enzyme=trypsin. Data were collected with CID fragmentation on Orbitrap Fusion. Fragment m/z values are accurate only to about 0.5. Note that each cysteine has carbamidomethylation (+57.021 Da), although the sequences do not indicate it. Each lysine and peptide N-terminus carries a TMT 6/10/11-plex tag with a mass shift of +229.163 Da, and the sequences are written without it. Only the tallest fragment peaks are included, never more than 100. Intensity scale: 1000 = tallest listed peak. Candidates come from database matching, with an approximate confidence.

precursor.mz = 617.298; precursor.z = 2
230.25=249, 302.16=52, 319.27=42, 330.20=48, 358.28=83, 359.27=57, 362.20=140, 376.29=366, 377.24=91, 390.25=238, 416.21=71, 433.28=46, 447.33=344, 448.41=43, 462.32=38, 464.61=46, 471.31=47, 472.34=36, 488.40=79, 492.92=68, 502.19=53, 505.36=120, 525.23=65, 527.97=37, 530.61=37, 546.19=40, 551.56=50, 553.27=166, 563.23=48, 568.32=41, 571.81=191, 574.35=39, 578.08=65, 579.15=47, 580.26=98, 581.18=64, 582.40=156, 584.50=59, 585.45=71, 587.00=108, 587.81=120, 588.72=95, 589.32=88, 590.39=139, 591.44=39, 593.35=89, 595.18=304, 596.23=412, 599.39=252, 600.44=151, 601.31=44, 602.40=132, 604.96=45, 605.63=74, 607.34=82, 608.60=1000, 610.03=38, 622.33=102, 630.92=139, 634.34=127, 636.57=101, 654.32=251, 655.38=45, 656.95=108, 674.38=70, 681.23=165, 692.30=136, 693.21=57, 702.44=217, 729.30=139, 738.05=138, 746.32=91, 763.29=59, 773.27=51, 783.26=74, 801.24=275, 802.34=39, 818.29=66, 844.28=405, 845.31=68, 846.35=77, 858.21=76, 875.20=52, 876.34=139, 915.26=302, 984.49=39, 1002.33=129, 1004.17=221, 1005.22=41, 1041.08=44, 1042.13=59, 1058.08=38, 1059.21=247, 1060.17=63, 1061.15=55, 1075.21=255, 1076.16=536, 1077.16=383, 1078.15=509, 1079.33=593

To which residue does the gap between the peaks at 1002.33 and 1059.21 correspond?
Gap 56.88: glycine (G), residue mass 57.02.

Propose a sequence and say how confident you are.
{"CYTFNSGR": "confident, 99%"}

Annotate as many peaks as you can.
| m/z | ion |
|---|---|
| 319.27 | y3 |
| 362.20 | a1 |
| 390.25 | b1 |
| 525.23 | a2 |
| 553.27 | b2 |
| 563.23 | y5-NH3 |
| 580.26 | y5 |
| 608.60 | p-H2O^2 |
| 654.32 | b3 |
| 655.38 | b3 isotope |
| 681.23 | y6 |
| 783.26 | b4-H2O |
| 801.24 | b4 |
| 802.34 | b4 isotope |
| 844.28 | y7 |
| 845.31 | y7 isotope |
| 915.26 | b5 |
| 984.49 | b6-H2O |
| 1002.33 | b6 |
| 1059.21 | b7 |
| 1060.17 | b7 isotope |

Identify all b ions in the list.
b1, b2, b3, b4, b5, b6 and b7.

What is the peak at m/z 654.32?
m/z 654.32 = b3; the first 3 residues (CYT), charge 1+.

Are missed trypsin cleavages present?
None.